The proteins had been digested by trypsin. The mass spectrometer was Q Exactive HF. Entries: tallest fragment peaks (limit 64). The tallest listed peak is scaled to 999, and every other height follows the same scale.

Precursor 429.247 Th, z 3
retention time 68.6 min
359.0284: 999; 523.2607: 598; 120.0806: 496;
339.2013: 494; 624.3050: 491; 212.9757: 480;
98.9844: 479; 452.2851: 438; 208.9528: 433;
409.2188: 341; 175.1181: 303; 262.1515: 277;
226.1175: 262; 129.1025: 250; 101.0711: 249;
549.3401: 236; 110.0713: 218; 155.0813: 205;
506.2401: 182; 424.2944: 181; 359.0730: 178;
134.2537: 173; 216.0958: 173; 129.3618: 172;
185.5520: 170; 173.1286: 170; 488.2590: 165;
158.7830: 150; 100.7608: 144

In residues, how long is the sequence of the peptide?
11 residues.

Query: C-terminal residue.
R = arginine.

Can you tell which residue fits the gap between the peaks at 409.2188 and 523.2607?
Gap: 114.0419 | Match: asparagine (N) | Residue mass: 114.0429

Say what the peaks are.
101.0711: imm Q | 120.0806: imm F | 175.1181: y1 | 216.0958: int. TN | 226.1175: int. PQ | 262.1515: y2 | 339.2013: b3 | 409.2188: y3 | 452.2851: b4 | 506.2401: y4-NH3 | 523.2607: y4 | 549.3401: b5 | 624.3050: y5

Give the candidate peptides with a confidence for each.
LPQLPITNFSR
Estimated confidence: 99%

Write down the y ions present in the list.
y1, y2, y3, y4 and y5.